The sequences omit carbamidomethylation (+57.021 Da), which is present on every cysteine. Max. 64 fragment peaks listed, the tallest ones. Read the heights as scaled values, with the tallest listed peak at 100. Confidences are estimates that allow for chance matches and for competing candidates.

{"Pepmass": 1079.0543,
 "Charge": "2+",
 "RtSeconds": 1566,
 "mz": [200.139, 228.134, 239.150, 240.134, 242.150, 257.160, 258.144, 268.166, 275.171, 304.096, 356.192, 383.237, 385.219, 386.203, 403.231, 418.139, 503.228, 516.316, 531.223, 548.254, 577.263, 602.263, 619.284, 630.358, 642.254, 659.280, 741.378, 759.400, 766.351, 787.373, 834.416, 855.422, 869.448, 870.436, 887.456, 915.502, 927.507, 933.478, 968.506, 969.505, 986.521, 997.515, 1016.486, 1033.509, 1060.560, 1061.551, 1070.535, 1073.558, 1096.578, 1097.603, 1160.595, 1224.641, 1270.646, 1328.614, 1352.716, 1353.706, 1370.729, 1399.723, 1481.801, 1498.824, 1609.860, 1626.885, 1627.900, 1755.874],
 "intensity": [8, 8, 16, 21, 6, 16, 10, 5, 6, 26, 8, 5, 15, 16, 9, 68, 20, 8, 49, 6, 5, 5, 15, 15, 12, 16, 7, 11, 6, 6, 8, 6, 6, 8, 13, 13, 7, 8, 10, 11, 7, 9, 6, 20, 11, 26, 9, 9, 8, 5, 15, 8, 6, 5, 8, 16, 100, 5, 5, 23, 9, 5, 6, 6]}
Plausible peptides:
- CE(+14.02)NIQKPLSSVQENIQQK	90%
Mods: methylation on E2; Theoretical neutral mass: 2156.0896 Da; Share of listed intensity explained: 73%; Bonds covered: 14 of 17; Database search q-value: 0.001; Neutral mass: 2156.094 Da
Assigned peaks: 200.139 int NI-28, 228.134 int NI, 242.150 int IQ, 257.160 y2-18, 258.144 y2-17, 275.171 y2, 304.096 b2, 356.192 int NIQ, 385.219 y3-18, 386.203 y3-17, 403.231 y3, 418.139 b3, 503.228 a4, 516.316 y4, 531.223 b4, 630.358 y5, 642.254 b5-17, 659.280 b5, 759.400 y6, 787.373 b6, 869.448 y7-18, 870.436 y7-17, 887.456 y7, 927.507 y16(2+), 968.506 y8-18, 969.505 y8-17, 986.521 y8, 997.515 b8, 1070.535 parent-17(2+), 1073.558 y9, 1160.595 y10, 1270.646 b11, 1352.716 y12-18, 1353.706 y12-17, 1370.729 y12, 1481.801 y13-17, 1498.824 y13, 1609.860 y14-17, 1626.885 y14, 1627.900 y14 13C

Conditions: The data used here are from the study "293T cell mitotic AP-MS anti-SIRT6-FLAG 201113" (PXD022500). organism=Homo sapiens. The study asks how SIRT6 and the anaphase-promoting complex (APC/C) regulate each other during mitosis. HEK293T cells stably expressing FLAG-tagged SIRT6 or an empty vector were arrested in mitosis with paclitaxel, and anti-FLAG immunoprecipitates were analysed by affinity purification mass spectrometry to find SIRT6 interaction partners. Experimental condition: strain: HEK293T; material: cells; treatment: paclitaxel (mitotic arrest); time: mitosis; medium: DMEM with 10% fetal bovine serum; extract: anti-FLAG immunoprecipitation, in-gel digest. The proteins underwent trypsin digestion. Spectra were acquired by HCD fragmentation; the instrument was Q Exactive HF.